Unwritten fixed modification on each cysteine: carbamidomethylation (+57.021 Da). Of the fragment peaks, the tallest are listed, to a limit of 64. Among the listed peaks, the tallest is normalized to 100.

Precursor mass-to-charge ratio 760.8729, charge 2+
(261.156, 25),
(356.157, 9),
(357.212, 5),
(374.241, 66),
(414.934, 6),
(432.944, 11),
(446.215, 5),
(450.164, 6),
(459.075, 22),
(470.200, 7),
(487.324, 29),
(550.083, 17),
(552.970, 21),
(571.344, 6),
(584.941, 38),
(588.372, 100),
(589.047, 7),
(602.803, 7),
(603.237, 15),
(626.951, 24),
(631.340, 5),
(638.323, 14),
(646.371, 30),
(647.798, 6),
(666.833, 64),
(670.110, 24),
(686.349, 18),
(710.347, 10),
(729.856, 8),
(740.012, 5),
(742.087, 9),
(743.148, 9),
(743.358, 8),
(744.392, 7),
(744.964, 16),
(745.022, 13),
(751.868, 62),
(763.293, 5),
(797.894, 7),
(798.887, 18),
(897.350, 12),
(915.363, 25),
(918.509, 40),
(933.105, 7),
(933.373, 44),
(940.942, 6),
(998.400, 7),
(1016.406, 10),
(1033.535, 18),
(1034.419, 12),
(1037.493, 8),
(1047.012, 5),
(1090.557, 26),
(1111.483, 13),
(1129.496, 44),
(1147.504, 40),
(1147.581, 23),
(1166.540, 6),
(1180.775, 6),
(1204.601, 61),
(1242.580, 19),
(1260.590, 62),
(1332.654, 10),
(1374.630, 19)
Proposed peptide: TSGAGGGDCGITIINK (high, 99%)
Elemental formula: C61H105N19O24S
Monoisotopic mass: 1519.7301 Da
Matched intensity: 68%
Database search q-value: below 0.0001
Precursor neutral mass: 1519.731 Da
Peak annotations:
* 261.156 = y2
* 356.157 = b5-H2O
* 357.212 = y3-NH3
* 374.241 = y3
* 470.200 = b7-H2O
* 487.324 = y4
* 571.344 = y5-NH3
* 588.372 = y5
* 602.803 = y12²⁺
* 603.237 = b8
* 638.323 = y13²⁺
* 666.833 = y14²⁺
* 710.347 = y15²⁺
* 751.868 = parent-H2O²⁺
* 915.363 = b11-H2O
* 918.509 = y8
* 933.373 = b11
* 1016.406 = b12-H2O
* 1033.535 = y9
* 1034.419 = b12
* 1090.557 = y10
* 1129.496 = b13-H2O
* 1147.504 = b13
* 1147.581 = y11
* 1204.601 = y12
* 1242.580 = b14-H2O
* 1260.590 = b14
* 1332.654 = y14
* 1374.630 = b15

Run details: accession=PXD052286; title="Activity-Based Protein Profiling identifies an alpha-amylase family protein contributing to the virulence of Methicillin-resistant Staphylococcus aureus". The sample material stems from Staphylococcus aureus. Recorded for this sample: strain: USA300 JE2; material: cells; medium: tryptic soy agar with 100 mM MgCl2; time: 24 h growth; extract: streptavidin enrichment of probe-labelled proteins. The protein sample was treated with trypsin for digestion. Setup: LTQ Orbitrap, CID.